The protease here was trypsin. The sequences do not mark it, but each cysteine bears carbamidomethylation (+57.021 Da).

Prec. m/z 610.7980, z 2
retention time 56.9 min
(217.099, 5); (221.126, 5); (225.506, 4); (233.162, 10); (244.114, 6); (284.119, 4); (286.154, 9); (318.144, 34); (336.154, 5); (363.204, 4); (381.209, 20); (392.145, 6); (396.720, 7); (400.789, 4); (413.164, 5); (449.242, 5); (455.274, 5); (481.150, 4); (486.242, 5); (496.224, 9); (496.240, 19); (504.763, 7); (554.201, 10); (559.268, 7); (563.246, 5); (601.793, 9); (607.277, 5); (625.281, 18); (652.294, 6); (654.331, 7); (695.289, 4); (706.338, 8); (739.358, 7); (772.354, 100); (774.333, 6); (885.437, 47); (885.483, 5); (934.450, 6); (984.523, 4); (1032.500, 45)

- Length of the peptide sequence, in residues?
  Residues: 10.

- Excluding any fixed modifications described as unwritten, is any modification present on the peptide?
  None.

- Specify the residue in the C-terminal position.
  Lysine (K).

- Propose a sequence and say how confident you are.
  STFLFEDFSK
Probability: 0.99

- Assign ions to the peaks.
  318.144: b(3)-H2O; 336.154: b(3); 363.204: y(3)-H2O; 381.209: y(3); 392.145: internal-FED; 449.242: b(4); 496.240: y(4); 601.793: precursor-H2O^2; 607.277: y(5)-H2O; 625.281: y(5); 772.354: y(6); 885.437: y(7); 1032.500: y(8)

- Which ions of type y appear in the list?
  y3, y4, y5, y6, y7 and y8.

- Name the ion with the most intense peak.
  The signal at m/z 772.354 is annotated y(6): the last 6 residues (FEDFSK), charge 1+.

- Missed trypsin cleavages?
  No site was missed.